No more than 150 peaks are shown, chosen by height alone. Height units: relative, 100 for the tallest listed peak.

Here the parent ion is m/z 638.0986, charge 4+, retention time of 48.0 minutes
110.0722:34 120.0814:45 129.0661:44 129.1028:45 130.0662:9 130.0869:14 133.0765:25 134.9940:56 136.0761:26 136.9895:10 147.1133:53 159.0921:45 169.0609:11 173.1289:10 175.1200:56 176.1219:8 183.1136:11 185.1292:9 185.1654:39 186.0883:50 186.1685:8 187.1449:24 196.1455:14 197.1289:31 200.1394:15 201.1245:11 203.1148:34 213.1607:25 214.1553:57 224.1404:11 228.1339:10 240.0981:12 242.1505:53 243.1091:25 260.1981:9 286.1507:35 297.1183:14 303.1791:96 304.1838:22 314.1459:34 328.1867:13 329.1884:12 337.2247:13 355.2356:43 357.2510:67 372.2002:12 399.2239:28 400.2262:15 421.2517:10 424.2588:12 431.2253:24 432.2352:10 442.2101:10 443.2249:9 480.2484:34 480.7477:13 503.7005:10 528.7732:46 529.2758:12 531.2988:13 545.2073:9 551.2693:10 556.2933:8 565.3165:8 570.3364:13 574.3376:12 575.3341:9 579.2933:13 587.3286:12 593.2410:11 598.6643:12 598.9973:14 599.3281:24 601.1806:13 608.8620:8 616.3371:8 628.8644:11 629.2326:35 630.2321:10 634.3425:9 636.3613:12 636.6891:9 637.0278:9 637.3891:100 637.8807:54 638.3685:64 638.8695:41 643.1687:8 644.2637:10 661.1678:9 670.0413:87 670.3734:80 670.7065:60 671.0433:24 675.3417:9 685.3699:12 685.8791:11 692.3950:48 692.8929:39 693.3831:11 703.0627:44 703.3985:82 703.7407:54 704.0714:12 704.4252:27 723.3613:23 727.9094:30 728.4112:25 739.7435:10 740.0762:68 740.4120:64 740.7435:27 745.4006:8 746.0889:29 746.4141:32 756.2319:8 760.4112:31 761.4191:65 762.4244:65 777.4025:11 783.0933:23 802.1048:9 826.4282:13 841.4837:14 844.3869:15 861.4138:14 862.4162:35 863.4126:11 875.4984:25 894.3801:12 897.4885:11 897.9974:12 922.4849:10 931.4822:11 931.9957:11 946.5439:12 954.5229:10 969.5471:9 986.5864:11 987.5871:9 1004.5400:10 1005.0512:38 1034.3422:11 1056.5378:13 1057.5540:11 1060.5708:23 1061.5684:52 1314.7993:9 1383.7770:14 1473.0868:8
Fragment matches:
mz,ion
147.1133,y_1
260.1981,y_2
357.2510,y_3
421.2517,y_7^2
969.5471,y_9
570.3364,y_11^2
1383.7770,y_13
692.3950,y_13^2
727.9094,y_14^2
531.2988,y_15^3
897.4885,y_17^2
598.6643,y_17^3
636.3613,y_18^3
670.0413,y_19^3
703.0627,y_20^3
129.0661,b_2
186.0883,b_3
314.1459,b_4
442.2101,b_5
129.1028,y_1-H2O
130.0869,y_1-NH3
297.1183,b_4-NH3
286.1507,a_4
228.1339,internal GLG
242.1505,internal LGA
243.1091,internal GGQ
110.0722,immonium H
120.0814,immonium F
598.9973,y_17^3 isotope
599.3281,y_17^3 2nd isotope
670.3734,y_19^3 isotope
670.7065,y_19^3 2nd isotope
671.0433,y_19^3 3rd isotope
692.8929,y_13^2 isotope
703.3985,y_20^3 isotope
728.4112,y_14^2 isotope
897.9974,y_17^2 isotope
Candidate: AGGQQVTLTTHAPFGLGAHFTVPLK isolated at M+1 (probable, 90%)
PTMs: none | Intensity explained: 33% | Protein match: Transmembrane protein 223 (TMEM223, A0PJW6) | Position in protein: 128-152 | Order not fixed by the main ion series: A1-G2, P13-F14, G15-L16, G17-A18, H19-V22

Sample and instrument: Source organism: Homo sapiens. The peptides result from digestion with trypsin. Ion dissociation was performed by HCD.